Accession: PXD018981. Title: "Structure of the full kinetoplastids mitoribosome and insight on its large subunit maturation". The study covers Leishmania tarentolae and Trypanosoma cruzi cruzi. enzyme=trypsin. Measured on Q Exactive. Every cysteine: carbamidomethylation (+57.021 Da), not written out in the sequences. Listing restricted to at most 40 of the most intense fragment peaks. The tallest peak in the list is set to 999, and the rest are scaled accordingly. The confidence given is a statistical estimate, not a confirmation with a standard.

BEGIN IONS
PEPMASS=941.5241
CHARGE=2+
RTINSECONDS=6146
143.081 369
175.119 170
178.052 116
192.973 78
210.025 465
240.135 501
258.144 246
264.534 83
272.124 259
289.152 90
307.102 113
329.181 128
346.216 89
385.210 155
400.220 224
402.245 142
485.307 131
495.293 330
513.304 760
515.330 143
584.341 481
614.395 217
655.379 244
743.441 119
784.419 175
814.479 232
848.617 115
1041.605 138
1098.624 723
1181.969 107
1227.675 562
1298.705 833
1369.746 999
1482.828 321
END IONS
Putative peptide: AAEKLAAEGVQAEVINLR (very strong)
Modifications: none | Elemental formula: C81H140N24O27 | Intensity explained: 87% | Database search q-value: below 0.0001 | Protein match: Pyruvate dehydrogenase E1 component subunit beta (LtaPh_2518000, A0A640KP99) | Location: 244-261 | Taxon: Leishmania tarentolae | Stretches of unproven order: V10-Q11, N16-L17
Ions assigned: 175.119 (y(1)+), 402.245 (y(3)+), 515.330 (y(4)+), 614.395 (y(5)+), 743.441 (y(6)+), 814.479 (y(7)+), 1041.605 (y(9)+), 1098.624 (y(10)+), 1227.675 (y(11)+), 1298.705 (y(12)+), 1369.746 (y(13)+), 1482.828 (y(14)+), 143.081 (b(2)+), 272.124 (b(3)+), 400.220 (b(4)+), 513.304 (b(5)+), 584.341 (b(6)+), 655.379 (b(7)+), 784.419 (b(8)+), 495.293 (b(5)-H2O+), 485.307 (a(5)+), 240.135 (int. EK-H2O), 258.144 (int. EK), 329.181 (int. AEK), 385.210 (int. LAAE)